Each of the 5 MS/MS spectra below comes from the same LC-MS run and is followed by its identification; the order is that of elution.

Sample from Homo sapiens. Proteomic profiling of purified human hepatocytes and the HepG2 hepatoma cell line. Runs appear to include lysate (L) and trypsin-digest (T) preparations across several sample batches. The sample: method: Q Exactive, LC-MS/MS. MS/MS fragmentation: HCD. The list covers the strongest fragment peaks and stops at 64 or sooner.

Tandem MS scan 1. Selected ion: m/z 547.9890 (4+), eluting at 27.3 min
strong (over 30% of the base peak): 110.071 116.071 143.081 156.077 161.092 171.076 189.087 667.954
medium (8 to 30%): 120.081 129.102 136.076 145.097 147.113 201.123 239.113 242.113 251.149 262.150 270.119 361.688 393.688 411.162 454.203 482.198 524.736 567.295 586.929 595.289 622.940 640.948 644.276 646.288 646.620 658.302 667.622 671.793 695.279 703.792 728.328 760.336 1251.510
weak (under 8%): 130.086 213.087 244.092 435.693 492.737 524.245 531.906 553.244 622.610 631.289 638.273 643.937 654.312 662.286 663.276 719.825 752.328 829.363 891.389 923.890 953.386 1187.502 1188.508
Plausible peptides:
1) STAGDTHLGGEDFDNRM[Oxidation]VNH, probability 90%
Modifications: oxidation on M17
Monoisotopic mass: 2187.9240 Da
Bonds covered: 7 of 19
Taxon: Homo sapiens
Fragment ions:
110.071  immonium H
120.081  immonium F
156.077  y1
161.092  a2
171.076  b2-H2O
189.087  b2
239.113  internal-TH
242.113  b3-H2O
244.092  internal-AGD
251.149  internal-HL
270.119  y2
361.688  y6-CH4SO++
393.688  y6++
411.162  internal-GDTH
492.737  y8-CH4SO++
524.736  y8++
667.622  y18+++
667.954  y18+++ M+1
671.793  y12-CH4SO++
695.279  y12-NH3++
703.792  y12++
760.336  y13++

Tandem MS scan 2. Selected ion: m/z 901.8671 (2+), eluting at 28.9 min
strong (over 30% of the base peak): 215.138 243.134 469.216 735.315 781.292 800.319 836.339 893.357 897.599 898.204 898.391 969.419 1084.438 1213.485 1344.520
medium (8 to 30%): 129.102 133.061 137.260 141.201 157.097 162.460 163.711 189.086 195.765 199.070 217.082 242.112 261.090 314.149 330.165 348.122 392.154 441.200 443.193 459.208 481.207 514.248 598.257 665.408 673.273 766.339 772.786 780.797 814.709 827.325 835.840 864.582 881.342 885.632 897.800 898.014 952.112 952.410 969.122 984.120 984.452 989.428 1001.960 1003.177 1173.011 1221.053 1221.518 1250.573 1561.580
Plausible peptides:
1) LESEMEDAYHEHQAN, probability 99%
Modifications: none
Monoisotopic mass: 1801.7213 Da
Bonds covered: 12 of 14
Taxon: Homo sapiens
Fragment ions:
133.061  y1
189.086  internal-ES-CO
199.070  internal-ES-H2O
215.138  a2
217.082  internal-ES
243.134  b2
261.090  internal-EM
330.165  b3
348.122  internal-SEM
441.200  b4-H2O
459.208  b4
469.216  y4
598.257  y5
735.315  y6
780.797  y13++
800.319  b13++
827.325  b14-NH3++
835.840  b14++
836.339  b14++ M+1
881.342  y7-NH3
893.357  prec-NH3++
898.391  y7
969.419  y8
1084.438  y9
1213.485  y10
1344.520  y11

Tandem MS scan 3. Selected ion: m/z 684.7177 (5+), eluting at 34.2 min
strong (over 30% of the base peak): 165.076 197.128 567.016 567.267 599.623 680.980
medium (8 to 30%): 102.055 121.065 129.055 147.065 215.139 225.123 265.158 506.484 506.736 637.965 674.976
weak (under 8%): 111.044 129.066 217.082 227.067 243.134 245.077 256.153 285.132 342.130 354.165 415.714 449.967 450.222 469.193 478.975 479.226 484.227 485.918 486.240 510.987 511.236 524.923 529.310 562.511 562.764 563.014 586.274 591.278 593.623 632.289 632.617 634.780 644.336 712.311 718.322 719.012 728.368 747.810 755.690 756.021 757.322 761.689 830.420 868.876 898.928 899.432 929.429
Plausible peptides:
1) [Acetyl]-DMTPPVNPSREIEDPEDRKPEDWDERPK, probability 90%
Modifications: acetylation on the N-terminus
Monoisotopic mass: 3418.5736 Da
Bonds covered: 10 of 27
Taxon: Homo sapiens
Fragment ions:
102.055  immonium E
197.128  internal-PV
215.139  internal-EI-CO
217.082  internal-ED-CO
225.123  internal-EI-H2O
227.067  internal-ED-H2O
243.134  internal-EI
245.077  internal-ED
256.153  y4-H2O++
265.158  y4++
342.130  internal-EDP
415.714  y6++
485.918  y11+++
529.310  y4
567.267  y13+++
586.274  y9++
599.623  y14+++
637.965  y15+++
644.336  y5
680.980  y16+++
728.368  y11++
761.689  y18+++
830.420  y6
898.928  y14++
899.432  y14++ M+1

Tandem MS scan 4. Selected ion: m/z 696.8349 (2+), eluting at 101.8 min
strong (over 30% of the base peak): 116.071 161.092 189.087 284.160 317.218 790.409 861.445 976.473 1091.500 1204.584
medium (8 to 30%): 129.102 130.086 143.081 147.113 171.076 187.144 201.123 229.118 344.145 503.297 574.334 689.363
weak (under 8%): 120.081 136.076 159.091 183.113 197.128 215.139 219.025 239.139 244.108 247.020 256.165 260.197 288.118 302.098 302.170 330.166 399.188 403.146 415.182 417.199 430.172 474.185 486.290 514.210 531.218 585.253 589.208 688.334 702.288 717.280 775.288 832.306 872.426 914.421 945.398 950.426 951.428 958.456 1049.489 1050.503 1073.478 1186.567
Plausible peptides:
1) STLDDATDAWGIK, probability 99%
Modifications: none
Monoisotopic mass: 1391.6569 Da
Bonds covered: 11 of 12
Taxon: Homo sapiens
Fragment ions:
129.102  y1-H2O
130.086  y1-NH3
147.113  y1
159.091  immonium W
161.092  a2
171.076  b2-H2O
187.144  internal-TL-CO
189.087  b2
197.128  internal-TL-H2O
201.123  internal-LD-CO
215.139  internal-TL
229.118  internal-LD
244.108  internal-WG
260.197  y2
284.160  b3-H2O
288.118  internal-DAT
302.098  internal-DDA
302.170  b3
317.218  y3
330.166  internal-TLD
344.145  internal-LDD
399.188  b4-H2O
403.146  internal-DDAT
415.182  internal-LDDA
417.199  b4
430.172  internal-DAWG
503.297  y4
514.210  b5-H2O
574.334  y5
585.253  b6-H2O
689.363  y6
790.409  y7
861.445  y8
958.456  y9-H2O
976.473  y9
1091.500  y10
1186.567  y11-H2O
1204.584  y11

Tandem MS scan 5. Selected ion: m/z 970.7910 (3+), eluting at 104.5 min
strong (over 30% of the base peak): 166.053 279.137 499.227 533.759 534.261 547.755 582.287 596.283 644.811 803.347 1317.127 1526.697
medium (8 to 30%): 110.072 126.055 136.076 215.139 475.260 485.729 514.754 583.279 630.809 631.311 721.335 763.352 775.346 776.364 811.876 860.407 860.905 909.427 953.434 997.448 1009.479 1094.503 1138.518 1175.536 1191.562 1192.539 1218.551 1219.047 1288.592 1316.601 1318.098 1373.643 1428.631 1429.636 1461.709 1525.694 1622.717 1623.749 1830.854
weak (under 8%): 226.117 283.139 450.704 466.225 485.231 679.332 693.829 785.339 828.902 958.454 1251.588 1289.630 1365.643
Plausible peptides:
1) YGPQYGHPPPPPPPPEYGPHADSPVLM[Oxidation], probability 90%
Modifications: oxidation on M27
Monoisotopic mass: 2909.3483 Da
Bonds covered: 11 of 26
Taxon: Homo sapiens
Fragment ions:
110.072  immonium H
136.076  immonium Y
166.053  y1
215.139  y2-CH4SO
226.117  internal-PQ
279.137  y2
283.139  internal-GPQ
450.704  b8++
475.260  y4
499.227  b9++
547.755  b10++
596.283  b11++
644.811  b12++
763.352  y14++
775.346  a7
785.339  b7-H2O
803.347  b7
811.876  y15++
860.407  y16++
860.905  y16++ M+1
997.448  b9
1094.503  b10
1191.562  b11
1218.551  b23++
1219.047  b23++ M+1
1288.592  b12
1316.601  b25++
1365.643  y26-NH3++
1428.631  y13
1429.636  y13 M+1
1525.694  y14
1526.697  y14 M+1